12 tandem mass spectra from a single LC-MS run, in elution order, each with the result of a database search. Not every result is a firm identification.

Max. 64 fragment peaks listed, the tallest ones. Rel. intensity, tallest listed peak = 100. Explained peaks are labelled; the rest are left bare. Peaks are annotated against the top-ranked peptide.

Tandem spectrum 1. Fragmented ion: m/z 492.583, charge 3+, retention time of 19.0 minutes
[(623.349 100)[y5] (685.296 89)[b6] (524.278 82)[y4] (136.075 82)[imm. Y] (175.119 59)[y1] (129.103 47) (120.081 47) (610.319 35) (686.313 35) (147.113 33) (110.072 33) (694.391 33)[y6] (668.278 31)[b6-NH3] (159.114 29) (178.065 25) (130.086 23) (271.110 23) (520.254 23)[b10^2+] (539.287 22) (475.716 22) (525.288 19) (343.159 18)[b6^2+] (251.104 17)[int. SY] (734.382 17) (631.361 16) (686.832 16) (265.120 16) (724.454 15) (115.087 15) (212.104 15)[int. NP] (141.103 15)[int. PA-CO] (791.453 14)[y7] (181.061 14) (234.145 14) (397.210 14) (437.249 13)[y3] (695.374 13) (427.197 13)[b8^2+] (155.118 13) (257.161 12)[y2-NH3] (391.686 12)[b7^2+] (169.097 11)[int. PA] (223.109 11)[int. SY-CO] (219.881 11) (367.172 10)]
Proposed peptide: N(+0.98)QNRGNPAVSYVR
Match probability: 40%
Alternative assignments: NQN(+0.98)RGNPAVSYVR (25%); NQNRGN(+0.98)PAVSYVR (20%); NQ(+0.98)NRGNPAVSYVR (10%)
The peaks do not settle the modification site.

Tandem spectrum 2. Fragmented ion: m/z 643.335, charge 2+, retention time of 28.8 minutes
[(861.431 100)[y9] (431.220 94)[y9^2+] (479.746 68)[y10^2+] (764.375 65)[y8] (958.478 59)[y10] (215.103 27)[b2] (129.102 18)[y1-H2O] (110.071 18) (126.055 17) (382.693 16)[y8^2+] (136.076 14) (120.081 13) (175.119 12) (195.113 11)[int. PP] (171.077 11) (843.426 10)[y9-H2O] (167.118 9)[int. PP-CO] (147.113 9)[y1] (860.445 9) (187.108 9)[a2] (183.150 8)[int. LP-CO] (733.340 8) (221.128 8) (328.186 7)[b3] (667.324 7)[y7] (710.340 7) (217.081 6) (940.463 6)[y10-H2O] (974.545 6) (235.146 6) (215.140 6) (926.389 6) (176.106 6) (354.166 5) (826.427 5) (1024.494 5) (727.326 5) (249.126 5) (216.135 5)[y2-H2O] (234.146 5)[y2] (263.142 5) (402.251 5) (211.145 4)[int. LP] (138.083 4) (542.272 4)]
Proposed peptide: VDLPPPGSTTSSK
Match probability: 99%
Modifications: none
Share of listed intensity explained: 73%
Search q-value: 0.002

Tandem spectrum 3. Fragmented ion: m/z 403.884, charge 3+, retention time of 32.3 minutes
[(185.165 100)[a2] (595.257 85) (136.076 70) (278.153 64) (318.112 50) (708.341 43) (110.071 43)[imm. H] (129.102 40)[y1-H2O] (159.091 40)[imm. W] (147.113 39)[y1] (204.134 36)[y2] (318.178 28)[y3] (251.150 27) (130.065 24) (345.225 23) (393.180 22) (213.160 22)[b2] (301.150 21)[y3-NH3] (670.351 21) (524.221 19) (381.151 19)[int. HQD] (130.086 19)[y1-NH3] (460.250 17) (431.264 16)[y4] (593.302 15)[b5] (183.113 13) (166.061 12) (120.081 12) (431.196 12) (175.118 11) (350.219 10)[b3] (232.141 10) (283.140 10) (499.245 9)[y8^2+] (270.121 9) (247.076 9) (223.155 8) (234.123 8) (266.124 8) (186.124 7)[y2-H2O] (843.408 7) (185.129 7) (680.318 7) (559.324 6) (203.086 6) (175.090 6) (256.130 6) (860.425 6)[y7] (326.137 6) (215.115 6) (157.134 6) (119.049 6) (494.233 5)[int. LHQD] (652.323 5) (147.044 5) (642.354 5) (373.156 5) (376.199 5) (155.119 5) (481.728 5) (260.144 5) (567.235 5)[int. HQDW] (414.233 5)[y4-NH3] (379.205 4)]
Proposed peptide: VLHQDWLNGK
Match probability: 99%
Modifications: none
Share of listed intensity explained: 41%
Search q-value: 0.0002

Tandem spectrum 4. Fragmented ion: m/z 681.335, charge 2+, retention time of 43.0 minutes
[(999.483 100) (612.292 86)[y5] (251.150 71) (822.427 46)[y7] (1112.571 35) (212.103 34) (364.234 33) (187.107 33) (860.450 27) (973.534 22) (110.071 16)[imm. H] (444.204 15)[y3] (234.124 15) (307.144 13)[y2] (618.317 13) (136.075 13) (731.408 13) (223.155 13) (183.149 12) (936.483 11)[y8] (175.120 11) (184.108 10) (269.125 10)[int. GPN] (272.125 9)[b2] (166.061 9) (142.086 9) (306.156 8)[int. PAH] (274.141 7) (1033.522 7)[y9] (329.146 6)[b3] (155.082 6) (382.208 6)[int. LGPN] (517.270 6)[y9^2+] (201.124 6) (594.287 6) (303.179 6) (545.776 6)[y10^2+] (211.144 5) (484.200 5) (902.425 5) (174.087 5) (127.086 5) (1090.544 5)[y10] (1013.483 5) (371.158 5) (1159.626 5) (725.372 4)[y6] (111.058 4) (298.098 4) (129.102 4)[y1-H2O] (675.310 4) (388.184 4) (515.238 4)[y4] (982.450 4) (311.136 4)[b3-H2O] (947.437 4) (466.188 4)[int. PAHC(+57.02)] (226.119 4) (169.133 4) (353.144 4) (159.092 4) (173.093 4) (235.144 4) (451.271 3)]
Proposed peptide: (+43.01)-DLGPNPIPAHC(+57.02)K
Match probability: 65%

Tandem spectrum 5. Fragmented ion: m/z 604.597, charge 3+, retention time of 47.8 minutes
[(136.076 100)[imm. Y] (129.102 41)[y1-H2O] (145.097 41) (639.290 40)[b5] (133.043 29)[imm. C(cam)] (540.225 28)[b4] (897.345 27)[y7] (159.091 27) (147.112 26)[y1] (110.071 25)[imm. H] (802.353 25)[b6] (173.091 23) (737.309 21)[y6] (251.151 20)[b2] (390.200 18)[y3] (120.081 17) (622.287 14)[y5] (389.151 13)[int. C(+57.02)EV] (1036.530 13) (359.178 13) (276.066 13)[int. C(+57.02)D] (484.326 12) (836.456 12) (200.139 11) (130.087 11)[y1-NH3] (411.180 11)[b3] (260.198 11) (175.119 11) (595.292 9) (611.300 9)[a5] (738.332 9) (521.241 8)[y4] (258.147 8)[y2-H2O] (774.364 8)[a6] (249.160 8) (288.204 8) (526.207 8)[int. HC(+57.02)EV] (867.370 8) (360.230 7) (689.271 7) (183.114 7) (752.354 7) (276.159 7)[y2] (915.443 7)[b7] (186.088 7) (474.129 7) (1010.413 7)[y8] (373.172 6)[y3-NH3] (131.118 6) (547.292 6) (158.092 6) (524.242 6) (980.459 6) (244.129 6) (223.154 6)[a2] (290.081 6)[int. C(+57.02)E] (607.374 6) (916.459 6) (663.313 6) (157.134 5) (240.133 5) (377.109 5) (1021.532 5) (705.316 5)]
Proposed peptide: LHC(+57.02)EVYLC(+57.02)DTMNEK
Match probability: 99%
Modifications: carbamidomethylation on C3 and carbamidomethylation on C8
Share of listed intensity explained: 61%
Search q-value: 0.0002

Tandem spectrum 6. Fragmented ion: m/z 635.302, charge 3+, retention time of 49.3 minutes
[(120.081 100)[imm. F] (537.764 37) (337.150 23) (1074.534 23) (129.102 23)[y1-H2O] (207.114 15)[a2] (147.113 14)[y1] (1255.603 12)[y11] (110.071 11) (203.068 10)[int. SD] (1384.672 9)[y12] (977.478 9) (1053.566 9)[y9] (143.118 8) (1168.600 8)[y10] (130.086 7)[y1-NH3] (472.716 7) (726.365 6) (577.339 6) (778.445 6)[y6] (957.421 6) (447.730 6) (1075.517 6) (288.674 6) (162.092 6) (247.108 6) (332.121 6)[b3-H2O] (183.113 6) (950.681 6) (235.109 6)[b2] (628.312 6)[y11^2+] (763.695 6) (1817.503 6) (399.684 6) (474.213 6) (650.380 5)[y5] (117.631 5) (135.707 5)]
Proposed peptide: FSDGLESN(+0.98)SSTQFEVKK
Match probability: 98%
Modifications: deamidation on N8
Share of listed intensity explained: 53%
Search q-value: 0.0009

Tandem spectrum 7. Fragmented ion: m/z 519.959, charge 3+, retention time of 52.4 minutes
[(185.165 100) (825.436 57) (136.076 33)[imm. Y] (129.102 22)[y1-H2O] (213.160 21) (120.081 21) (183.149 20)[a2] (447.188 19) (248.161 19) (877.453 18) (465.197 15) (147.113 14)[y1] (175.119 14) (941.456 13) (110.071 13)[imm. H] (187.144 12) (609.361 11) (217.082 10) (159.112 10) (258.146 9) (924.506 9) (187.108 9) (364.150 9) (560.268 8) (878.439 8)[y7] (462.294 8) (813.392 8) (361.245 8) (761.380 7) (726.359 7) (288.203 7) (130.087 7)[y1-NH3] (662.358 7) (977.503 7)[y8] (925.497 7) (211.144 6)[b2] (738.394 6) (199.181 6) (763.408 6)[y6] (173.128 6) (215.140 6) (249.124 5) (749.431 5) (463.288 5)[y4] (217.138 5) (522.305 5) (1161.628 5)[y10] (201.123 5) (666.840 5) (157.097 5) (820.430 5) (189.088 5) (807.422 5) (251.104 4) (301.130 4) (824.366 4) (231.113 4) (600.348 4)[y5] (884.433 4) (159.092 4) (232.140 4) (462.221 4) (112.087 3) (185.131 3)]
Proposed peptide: PLSVALVDYHSTKK
Match probability: 98%
Modifications: none
Share of listed intensity explained: 21%
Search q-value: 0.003

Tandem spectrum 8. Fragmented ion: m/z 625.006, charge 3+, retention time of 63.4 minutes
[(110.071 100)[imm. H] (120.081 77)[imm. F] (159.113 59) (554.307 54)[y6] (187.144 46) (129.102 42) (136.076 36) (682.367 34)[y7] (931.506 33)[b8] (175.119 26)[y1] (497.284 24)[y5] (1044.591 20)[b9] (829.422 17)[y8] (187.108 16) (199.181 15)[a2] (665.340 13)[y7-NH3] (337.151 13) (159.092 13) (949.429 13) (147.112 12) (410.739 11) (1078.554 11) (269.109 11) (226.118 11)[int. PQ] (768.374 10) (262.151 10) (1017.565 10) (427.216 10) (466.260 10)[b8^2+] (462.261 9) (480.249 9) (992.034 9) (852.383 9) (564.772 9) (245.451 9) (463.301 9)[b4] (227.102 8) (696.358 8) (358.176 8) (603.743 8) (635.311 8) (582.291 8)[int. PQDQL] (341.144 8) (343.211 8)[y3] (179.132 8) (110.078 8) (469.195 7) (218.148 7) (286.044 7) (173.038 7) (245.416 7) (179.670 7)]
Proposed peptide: ILVHPQDQLFQGPGPAR
Match probability: 99%
Modifications: none
Share of listed intensity explained: 49%
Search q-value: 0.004

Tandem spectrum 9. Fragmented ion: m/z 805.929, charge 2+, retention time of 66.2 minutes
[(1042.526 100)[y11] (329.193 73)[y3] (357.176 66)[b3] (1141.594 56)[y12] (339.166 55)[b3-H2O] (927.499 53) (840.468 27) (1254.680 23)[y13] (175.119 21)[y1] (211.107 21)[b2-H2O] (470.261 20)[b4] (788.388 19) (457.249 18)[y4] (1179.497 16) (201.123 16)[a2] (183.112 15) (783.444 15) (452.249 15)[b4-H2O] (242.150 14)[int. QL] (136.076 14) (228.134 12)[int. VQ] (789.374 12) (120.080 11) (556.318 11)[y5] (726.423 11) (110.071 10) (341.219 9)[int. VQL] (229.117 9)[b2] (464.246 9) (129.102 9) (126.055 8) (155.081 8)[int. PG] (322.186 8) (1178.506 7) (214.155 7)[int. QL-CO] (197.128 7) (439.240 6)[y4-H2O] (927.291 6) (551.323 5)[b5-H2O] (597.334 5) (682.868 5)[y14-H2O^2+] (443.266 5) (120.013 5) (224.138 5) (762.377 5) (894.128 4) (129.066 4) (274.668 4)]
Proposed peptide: Q(+0.98)VQLVQ(+0.98)SGGGVVQPGR
Match probability: 90%
Alternative assignments: QVQ(+0.98)LVQ(+0.98)SGGGVVQPGR (5%)
The peaks do not settle the modification site.
Modifications: deamidation on Q1 and deamidation on Q6
Share of listed intensity explained: 66%

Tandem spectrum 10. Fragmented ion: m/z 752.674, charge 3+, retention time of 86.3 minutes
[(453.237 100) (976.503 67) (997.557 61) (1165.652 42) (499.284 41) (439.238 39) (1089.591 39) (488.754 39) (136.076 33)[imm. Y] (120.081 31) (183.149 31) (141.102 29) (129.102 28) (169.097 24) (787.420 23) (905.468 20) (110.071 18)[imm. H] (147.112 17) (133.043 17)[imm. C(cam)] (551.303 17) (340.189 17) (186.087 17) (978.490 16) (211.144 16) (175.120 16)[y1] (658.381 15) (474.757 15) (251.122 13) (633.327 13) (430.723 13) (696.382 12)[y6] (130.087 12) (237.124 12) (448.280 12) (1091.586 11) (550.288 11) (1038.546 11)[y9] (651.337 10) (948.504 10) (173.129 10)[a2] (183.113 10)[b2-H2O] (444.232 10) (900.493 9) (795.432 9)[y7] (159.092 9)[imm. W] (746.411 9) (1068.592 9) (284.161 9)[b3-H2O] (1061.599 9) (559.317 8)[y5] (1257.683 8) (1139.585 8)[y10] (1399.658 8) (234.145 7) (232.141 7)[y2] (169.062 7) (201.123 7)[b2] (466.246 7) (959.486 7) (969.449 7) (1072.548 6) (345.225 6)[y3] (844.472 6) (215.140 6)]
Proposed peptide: VTTYC(+57.02)N(+0.98)ETM(+15.99)TGWVHDVLGR
Match probability: 85%
Modifications: carbamidomethylation on C5, deamidation on N6 and oxidation on M9
Share of listed intensity explained: 16%

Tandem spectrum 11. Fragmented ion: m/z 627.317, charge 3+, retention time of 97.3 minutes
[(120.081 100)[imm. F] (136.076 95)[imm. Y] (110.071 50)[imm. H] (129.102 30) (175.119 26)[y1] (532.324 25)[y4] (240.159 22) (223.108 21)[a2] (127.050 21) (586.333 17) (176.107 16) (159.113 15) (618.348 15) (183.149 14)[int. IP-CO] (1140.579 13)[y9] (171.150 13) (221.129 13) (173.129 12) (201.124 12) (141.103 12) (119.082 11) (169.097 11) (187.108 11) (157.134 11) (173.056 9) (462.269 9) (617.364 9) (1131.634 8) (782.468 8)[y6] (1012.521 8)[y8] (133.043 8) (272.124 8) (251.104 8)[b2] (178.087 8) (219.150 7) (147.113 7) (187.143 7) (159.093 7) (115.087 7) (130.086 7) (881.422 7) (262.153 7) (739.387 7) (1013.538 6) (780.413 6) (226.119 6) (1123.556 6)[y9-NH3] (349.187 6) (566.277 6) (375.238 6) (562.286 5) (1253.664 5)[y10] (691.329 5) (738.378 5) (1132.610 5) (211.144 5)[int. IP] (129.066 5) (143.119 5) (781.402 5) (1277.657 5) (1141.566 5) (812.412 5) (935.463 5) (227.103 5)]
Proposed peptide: YSYGGVIQDDHIPFLR
Match probability: 90%
Modifications: none
Share of listed intensity explained: 46%
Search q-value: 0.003

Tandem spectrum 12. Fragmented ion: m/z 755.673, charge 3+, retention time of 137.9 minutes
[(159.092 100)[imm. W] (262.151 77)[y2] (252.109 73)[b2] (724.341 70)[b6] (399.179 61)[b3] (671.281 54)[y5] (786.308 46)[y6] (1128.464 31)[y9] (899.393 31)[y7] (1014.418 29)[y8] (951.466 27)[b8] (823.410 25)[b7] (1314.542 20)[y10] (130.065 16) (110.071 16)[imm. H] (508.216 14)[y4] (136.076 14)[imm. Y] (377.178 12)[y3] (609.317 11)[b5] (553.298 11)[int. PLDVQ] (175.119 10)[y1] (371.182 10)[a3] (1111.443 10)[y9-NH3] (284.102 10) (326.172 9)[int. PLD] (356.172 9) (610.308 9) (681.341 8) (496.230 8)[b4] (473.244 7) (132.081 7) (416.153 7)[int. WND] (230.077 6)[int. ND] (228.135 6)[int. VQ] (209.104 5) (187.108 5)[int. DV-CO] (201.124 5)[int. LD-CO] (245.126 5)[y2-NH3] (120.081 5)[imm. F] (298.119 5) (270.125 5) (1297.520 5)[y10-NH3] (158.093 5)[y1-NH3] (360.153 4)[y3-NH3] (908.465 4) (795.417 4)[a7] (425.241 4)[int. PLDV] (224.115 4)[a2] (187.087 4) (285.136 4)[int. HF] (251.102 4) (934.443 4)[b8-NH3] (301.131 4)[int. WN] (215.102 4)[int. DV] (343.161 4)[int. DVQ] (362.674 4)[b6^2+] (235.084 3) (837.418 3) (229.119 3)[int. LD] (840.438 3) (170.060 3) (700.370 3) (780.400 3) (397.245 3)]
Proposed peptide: (+43.01)-AHFPLDVQWNDLDYMDSR
Match probability: 90%
Modifications: carbamylation on the N-terminus
Share of listed intensity explained: 88%
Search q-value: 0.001

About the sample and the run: This sample is of Homo sapiens origin. Conditions of this sample: material: urine; method: Orbitrap Exploris 480, FAIMS 3 compensation voltages, 180 min gradient. enzyme=trypsin. Fragmentation mode: HCD.